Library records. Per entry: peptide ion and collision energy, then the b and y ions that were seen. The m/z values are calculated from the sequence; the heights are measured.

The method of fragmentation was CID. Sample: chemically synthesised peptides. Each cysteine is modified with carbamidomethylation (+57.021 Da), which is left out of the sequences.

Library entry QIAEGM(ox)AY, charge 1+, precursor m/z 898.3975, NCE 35
400.154 <110> = y3
499.251 <110> = b5
646.286 <370> = b6
717.324 <999> = b7

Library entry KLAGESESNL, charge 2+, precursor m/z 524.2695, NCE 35
242.186 <157> = b2
246.145 <176> = y2
313.223 <215> = b3
333.177 <176> = y3
358.185 <59> = b7 2+
370.245 <78> = b4
401.701 <59> = b8 2+
458.722 <509> = b9 2+
462.219 <118> = y4
499.287 <999> = b5
549.251 <450> = y5
586.320 <176> = b6
678.294 <59> = y6
715.362 <470> = b7
735.316 <215> = y7
802.394 <431> = b8
806.353 <196> = y8
916.437 <705> = b9
919.437 <98> = y9

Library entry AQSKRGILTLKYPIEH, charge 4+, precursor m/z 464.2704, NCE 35
156.077 <90> = y1
199.605 <22> = y3 2+
200.103 <56> = b2
248.132 <326> = y4 2+
285.119 <67> = y2
286.169 <22> = b5 2+
329.663 <382> = y5 2+
371.222 <22> = b7 2+
393.711 <45> = y6 2+
398.203 <90> = y3
399.587 <67> = b11 3+
409.576 <45> = y10 3+
415.230 <22> = b4
427.764 <56> = b8 2+
428.583 <45> = y11 3+
450.253 <146> = y7 2+
453.942 <674> = b12 3+
478.288 <45> = b9 2+
480.617 <56> = y12 3+
486.293 <56> = b13 3+
495.256 <685> = y4
500.777 <34> = y8 2+
523.315 <56> = y13 3+
523.987 <79> = b14 3+
534.830 <404> = b10 2+
552.326 <999> = y14 3+
557.319 <168> = y9 2+
567.002 <314> = b15 3+
571.331 <213> = b5
595.012 <90> = y15 3+
598.877 <853> = b11 2+
613.861 <34> = y10 2+
628.353 <11> = b6
642.372 <22> = y11 2+
658.320 <191> = y5
680.409 <292> = b12 2+
741.437 <22> = b7
785.477 <11> = b14 2+
786.414 <22> = y6
854.521 <22> = b8
1068.652 <22> = b10

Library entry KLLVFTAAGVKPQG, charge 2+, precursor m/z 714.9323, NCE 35
242.186 <30> = b2
301.151 <589> = y3
355.270 <70> = b3
429.246 <410> = y4
454.339 <260> = b4
488.267 <30> = y10 2+
528.314 <80> = y5
564.861 <20> = b11 2+
585.336 <400> = y6
601.407 <280> = b5
613.387 <70> = b12 2+
650.885 <10> = y13 2+
656.373 <430> = y7
677.416 <130> = b13 2+
702.455 <160> = b6
727.410 <220> = y8
773.492 <310> = b7
828.457 <430> = y9
844.529 <430> = b8
901.551 <130> = b9
975.526 <739> = y10
1000.619 <999> = b10
1074.594 <270> = y11
1128.714 <679> = b11
1187.678 <260> = y12
1225.767 <10> = b12
1300.762 <150> = y13

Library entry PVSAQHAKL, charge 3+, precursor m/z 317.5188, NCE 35
130.602 <20> = y2 2+
132.102 <30> = y1
197.128 <120> = b2
234.650 <70> = y4 2+
260.197 <30> = y2
284.160 <20> = b3
298.679 <60> = y5 2+
310.661 <30> = b6 2+
331.234 <70> = y3
334.198 <20> = y6 2+
346.180 <20> = b7 2+
355.198 <60> = b4
377.714 <999> = y7 2+
410.227 <120> = b8 2+
427.248 <390> = y8 2+
468.293 <90> = y4
483.256 <30> = b5
596.352 <20> = y5

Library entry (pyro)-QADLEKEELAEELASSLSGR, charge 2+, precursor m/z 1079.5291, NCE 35
319.172 <20> = y3
411.187 <70> = b4
432.257 <50> = y4
519.289 <130> = y5
540.230 <100> = b5
555.769 <30> = b10 2+
560.286 <20> = y11 2+
606.321 <310> = y6
668.325 <40> = b6
677.358 <340> = y7
681.349 <30> = y13 2+
684.812 <30> = b12 2+
741.354 <30> = b13 2+
745.870 <20> = y14 2+
776.872 <20> = b14 2+
790.442 <380> = y8
797.368 <190> = b7
809.918 <310> = y15 2+
820.388 <30> = b15 2+
874.439 <100> = y16 2+
919.484 <430> = y9
920.447 <210> = b17 2+
926.410 <170> = b8
930.981 <170> = y17 2+
963.963 <30> = b18 2+
988.495 <80> = y18 2+
992.473 <20> = b19 2+
1024.013 <80> = y19 2+
1039.494 <190> = b9
1048.527 <999> = y10
1110.531 <60> = b10
1119.564 <799> = y11
1232.648 <450> = y12
1239.574 <70> = b11
1361.691 <450> = y13
1368.617 <80> = b12
1481.701 <70> = b13
1490.733 <440> = y14
1552.738 <70> = b14
1618.828 <100> = y15
1639.770 <10> = b15
1747.871 <10> = y16
1839.886 <10> = b17
1983.939 <10> = b19

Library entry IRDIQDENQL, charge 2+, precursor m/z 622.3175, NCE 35
260.160 <40> = y2
270.192 <50> = b2
374.203 <80> = y3
385.219 <40> = b3
435.719 <10> = b7 2+
492.741 <150> = b8 2+
498.303 <120> = b4
503.246 <30> = y4
556.770 <999> = b9 2+
565.775 <80> = y9 2+
626.362 <110> = b5
741.389 <150> = b6
746.332 <60> = y6
870.432 <300> = b7
974.443 <50> = y8
984.474 <190> = b8
1112.533 <30> = b9

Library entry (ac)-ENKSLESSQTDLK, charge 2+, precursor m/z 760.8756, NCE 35
260.197 <300> = y2
286.103 <30> = b2
372.182 <80> = b6 2+
375.224 <60> = y3
389.701 <10> = y7 2+
414.198 <110> = b3
415.698 <20> = b7 2+
454.222 <40> = y8 2+
459.214 <10> = b8 2+
476.271 <70> = y4
501.230 <220> = b4
523.243 <10> = b9 2+
554.280 <20> = y10 2+
573.767 <30> = b10 2+
604.330 <150> = y5
614.314 <170> = b5
618.328 <210> = y11 2+
631.281 <40> = b11 2+
675.349 <959> = y12 2+
691.362 <210> = y6
743.357 <789> = b6
778.394 <609> = y7
830.389 <40> = b7
907.437 <549> = y8
917.421 <20> = b8
1020.521 <480> = y9
1045.480 <30> = b9
1107.553 <999> = y10
1146.527 <20> = b10
1235.648 <40> = y11
1261.554 <689> = b11
1374.638 <70> = b12